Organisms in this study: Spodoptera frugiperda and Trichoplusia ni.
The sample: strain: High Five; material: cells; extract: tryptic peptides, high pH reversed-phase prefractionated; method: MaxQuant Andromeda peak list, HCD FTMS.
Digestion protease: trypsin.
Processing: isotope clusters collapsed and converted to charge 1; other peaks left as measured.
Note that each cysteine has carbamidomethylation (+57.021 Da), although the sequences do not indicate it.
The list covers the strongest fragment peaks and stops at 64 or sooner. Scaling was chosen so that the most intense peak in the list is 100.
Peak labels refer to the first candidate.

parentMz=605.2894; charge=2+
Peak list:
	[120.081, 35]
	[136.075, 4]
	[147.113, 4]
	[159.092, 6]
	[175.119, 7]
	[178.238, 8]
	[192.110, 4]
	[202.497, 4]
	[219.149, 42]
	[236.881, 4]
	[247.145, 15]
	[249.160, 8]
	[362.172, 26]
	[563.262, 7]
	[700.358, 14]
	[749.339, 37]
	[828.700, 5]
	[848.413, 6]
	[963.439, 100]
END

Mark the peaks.
y7 at 963.439, a2 at 219.149, y5 at 749.339, Imm-F at 120.081, b3 at 362.172, b2 at 247.145, y1 at 175.119, y4 at 563.262, Imm-W at 159.092, y6 at 848.413

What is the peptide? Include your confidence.
1. FVDVWCLDR	99%